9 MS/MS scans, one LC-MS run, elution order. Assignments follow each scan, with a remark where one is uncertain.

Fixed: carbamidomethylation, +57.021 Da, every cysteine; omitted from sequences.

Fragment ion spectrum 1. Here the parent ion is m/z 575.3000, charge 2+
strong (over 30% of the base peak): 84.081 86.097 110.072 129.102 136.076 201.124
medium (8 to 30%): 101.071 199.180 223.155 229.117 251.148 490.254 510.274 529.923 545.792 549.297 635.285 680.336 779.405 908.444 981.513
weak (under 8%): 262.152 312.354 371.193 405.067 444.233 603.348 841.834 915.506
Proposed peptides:
1. AAVEVMSTVSR (high, 90%)
Calculated mass: 1148.5860 Da; Error: -0.4 ppm; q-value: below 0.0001; Residues whose order the peaks leave open: A1-V3, S7-V9, S10-R11
Peaks accounted for: 262.152: y2+ +SR, 549.297: y5+ +STV, 680.336: y6+ +M, 779.405: y7+ +V, 908.444: y8+ +E, 371.193: b4+

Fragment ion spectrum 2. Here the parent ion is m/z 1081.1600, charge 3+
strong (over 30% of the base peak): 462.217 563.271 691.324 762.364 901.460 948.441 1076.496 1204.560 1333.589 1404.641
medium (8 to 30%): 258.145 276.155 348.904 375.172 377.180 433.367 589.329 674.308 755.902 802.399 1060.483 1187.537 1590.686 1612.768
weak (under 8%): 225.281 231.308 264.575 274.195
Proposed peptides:
1. NEKTSELVYNQESEWAEQQWAQTGEEK (high, 90%)
Calculated mass: 3240.4483 Da; Error: +3.0 ppm; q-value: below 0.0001; Residues whose order the peaks leave open: N1-L7, Y9-W15, G24-E25, E26-K27
Peaks accounted for: 276.155: y2+ +EK, 462.217: y4+ +GE, 563.271: y5+ +T, 691.324: y6+ +Q, 762.364: y7+ +A, 948.441: y8+ +W, 1076.496: y9+ +Q, 1204.560: y10+ +Q, 1333.589: y11+ +E, 1404.641: y12+ +A, 802.399: b7+, 901.460: b8+ +V, 258.145: y2-H2O+, 674.308: y6-NH3+, 1187.537: y10-NH3+, 377.180: internal-VYN

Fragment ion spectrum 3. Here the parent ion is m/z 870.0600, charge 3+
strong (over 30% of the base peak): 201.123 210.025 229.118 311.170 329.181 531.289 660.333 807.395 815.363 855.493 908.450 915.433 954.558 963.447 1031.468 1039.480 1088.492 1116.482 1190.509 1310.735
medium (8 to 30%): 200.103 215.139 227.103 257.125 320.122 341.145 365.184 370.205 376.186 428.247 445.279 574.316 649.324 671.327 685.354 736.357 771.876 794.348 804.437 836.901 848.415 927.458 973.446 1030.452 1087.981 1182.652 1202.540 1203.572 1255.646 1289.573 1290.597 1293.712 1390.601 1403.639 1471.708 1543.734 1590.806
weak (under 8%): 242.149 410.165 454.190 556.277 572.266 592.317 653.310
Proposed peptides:
1. AQGLSDLYDP(ox)ENSYMTFEGQQAK (high, 85%)
2. AQGLSDLYDPENSYM(ox)TFEGQQAK (very low, 10%)
Positional isomers that this scan does not fully resolve.
Calculated mass: 2607.1435 Da; Error: +5.6 ppm; Residues whose order the peaks leave open: A1-Q2, S5-D6, P10-E11, G19-K23
Peaks accounted for for the leading candidate: 531.289: y5+, 660.333: y6+ +E, 807.395: y7+ +F, 908.450: y8+ +T, 1039.480: y9+ +M, 1202.540: y10+ +Y, 1289.573: y11+ +S, 1403.639: y12+ +N, 200.103: b2+ +AQ, 257.125: b3+ +G, 370.205: b4+ +L, 572.266: b6+ +SD, 685.354: b7+ +L, 848.415: b8+ +Y, 963.447: b9+ +D, 201.123: y2-NH3+, 329.181: y3-NH3+, 229.118: internal-DL

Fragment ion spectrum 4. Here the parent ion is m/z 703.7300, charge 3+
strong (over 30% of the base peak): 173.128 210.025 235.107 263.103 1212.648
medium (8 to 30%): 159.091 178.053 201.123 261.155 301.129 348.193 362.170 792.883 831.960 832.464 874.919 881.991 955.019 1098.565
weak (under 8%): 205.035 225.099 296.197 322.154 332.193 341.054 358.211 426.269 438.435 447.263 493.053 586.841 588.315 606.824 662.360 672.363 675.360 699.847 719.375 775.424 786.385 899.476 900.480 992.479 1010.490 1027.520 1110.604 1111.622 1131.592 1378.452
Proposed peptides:
1. SLFVLLSHPDGSQGILLANK (high, 90%)
Calculated mass: 2108.1630 Da; Error: +2.5 ppm; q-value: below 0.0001; Residues whose order the peaks leave open: S1-L2, L6-S7, P9-L17, N19-K20
Peaks accounted for: 261.155: y2+ +NK, 332.193: y3+ +A, 1212.648: y12+, 606.824: y12++, 675.360: y13++ +H, 775.424: y15++ +LS, 831.960: y16++ +L, 955.019: y18++ +FV, 201.123: b2+ +SL, 348.193: b3+ +F, 447.263: b4+ +V, 1098.565: y11-NH3+, 173.128: a2+, 832.464: y16++ isotope

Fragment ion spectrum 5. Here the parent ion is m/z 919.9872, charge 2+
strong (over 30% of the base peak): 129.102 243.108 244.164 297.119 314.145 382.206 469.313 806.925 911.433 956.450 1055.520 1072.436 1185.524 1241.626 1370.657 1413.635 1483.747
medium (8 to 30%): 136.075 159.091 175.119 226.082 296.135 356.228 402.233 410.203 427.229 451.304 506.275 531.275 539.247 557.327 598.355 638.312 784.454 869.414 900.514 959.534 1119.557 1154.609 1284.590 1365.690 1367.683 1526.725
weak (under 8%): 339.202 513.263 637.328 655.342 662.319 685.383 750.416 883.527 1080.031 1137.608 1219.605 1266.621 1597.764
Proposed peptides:
1. LNKLESVVSSFESIMR (very high, 99%)
Calculated mass: 1837.9608 Da; Error: -0.5 ppm; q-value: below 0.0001; Residues whose order the peaks leave open: L1-K3, S10-E12, S13-M15
Peaks accounted for: 175.119: y1+ +R, 506.275: y4+ +SIM, 869.414: y7+ +SFE, 956.450: y8+ +S, 1055.520: y9+ +V, 1241.626: y11+ +SV, 1370.657: y12+ +E, 1483.747: y13+ +L, 356.228: b3+ +LNK, 469.313: b4+ +L, 598.355: b5+ +E, 685.383: b6+ +S, 784.454: b7+ +V, 883.527: b8+ +V, 339.202: b3-NH3+, 451.304: b4-H2O+
Likely interfering peptide: QNAIEVICSYMESAPK/2 at m/z 920.44, with 243.108: b2+, 244.164: y2+, 314.145: b3+, 402.233: y4+, 427.229: b4+, 531.275: y5+, 655.342: b6+, 662.319: y6+, 1072.436: y9+, 1185.524: y10+, 1284.590: y11+, 1413.635: y12+, 1526.725: y13+, 1597.764: y14+

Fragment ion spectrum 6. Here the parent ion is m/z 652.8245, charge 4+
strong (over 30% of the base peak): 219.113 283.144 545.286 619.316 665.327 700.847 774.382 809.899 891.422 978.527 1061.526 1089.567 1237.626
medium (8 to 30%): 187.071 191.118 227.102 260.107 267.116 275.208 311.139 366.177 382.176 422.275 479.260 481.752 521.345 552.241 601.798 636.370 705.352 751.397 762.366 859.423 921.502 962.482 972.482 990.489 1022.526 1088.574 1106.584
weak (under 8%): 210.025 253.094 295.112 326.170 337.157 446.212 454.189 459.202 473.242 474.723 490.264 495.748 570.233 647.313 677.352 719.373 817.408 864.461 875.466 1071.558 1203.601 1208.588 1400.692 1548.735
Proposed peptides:
1. GELDHLPEVAFYMQGGIDDVFKK (very high, 99%)
Calculated mass: 2607.2679 Da; Error: +0.4 ppm; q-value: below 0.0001; Residues whose order the peaks leave open: G1-E2, L3-H5, P7-E8, G16-I17
Peaks accounted for: 275.208: y2+ +KK, 422.275: y3+ +F, 521.345: y4+ +V, 636.370: y5+ +D, 751.397: y6+ +D, 921.502: y8+ +GI, 978.527: y9+ +G, 1106.584: y10+ +Q, 1237.626: y11+ +M, 619.316: y11++, 1400.692: y12+ +Y, 700.847: y12++, 774.382: y13++ +F, 809.899: y14++ +A, 972.482: y17++ +PEV, 187.071: b2+ +GE, 552.241: b5+ +LDH, 665.327: b6+ +L, 891.422: b8+ +PE, 446.212: b8++, 990.489: b9+ +V, 495.748: b9++, 1061.526: b10+ +A, 1208.588: b11+ +F, 1088.574: y10-H2O+, 1089.567: y10-NH3+, 545.286: y10-NH3++, 647.313: b6-H2O+, 191.118: internal-AF-CO, 219.113: internal-AF, 227.102: internal-PE, 253.094: internal-DH, 260.107: internal-MQ, 267.116: internal-YM-CO, 283.144: internal-FY-CO, 295.112: internal-YM, 311.139: internal-FY, 326.170: internal-PEV, 366.177: internal-LDH, 382.176: internal-AFY, 479.260: internal-LDHL, 490.264: internal-DVFK

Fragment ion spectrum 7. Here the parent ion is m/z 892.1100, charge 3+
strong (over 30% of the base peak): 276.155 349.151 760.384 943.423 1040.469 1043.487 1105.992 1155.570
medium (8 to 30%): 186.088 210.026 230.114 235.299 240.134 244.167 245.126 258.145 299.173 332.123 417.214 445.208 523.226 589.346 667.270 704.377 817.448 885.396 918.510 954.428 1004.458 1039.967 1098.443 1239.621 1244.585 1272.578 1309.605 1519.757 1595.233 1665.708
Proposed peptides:
1. YKEMDYIVLPIDM(ox)ETIDTLVEK (high, 90%)
Calculated mass: 2673.3169 Da; Error: -3.3 ppm; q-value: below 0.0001; Residues whose order the peaks leave open: Y1-D5, Y6-I7, V8-L9, P10-I11, D12-E14, T15-I16, T18-V20, E21-K22
Peaks accounted for: 276.155: y2+ +EK, 589.346: y5+ +TLV, 704.377: y6+ +D, 918.510: y8+ +TI, 1309.605: y11+ +DM(ox)E, 1519.757: y13+ +PI, 760.384: y13++, 667.270: b5+, 943.423: b7+ +YI, 1155.570: b9+ +VL, 1043.487: b17++, 258.145: y2-H2O+

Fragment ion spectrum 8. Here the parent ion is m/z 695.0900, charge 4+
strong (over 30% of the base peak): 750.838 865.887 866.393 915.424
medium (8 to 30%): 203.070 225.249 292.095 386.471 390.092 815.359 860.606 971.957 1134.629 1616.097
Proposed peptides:
1. IENTLTYIVTELDEMEREEFFR (low, 60%)
Peaks accounted for: 750.838: y11++, 815.359: y12++ +E, 865.887: y13++ +T, 915.424: y14++ +V, 971.957: y15++ +I, 866.393: y13++ isotope

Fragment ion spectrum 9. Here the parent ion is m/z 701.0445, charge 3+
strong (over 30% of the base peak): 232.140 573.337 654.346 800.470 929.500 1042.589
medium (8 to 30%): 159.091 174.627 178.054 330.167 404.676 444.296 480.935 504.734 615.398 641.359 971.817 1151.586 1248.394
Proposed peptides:
1. TDLLDTTWILENLELVGR (high, 90%)
Calculated mass: 2100.1103 Da; Error: +0.7 ppm; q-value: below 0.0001; Residues whose order the peaks leave open: T1-L3, L4-I9, N12-L13, L15-V16, G17-R18
Peaks accounted for: 232.140: y2+ +GR, 444.296: y4+ +LV, 573.337: y5+ +E, 800.470: y7+ +NL, 929.500: y8+ +E, 1042.589: y9+ +L, 330.167: b3+ +TDL, 159.091: immonium W

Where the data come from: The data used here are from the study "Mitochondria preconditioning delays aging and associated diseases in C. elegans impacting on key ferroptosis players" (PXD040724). The sample was taken from Caenorhabditis elegans. The sample: material: whole worms; extract: tryptic digest of worm lysate. The protease here was trypsin. The data come from Q Exactive.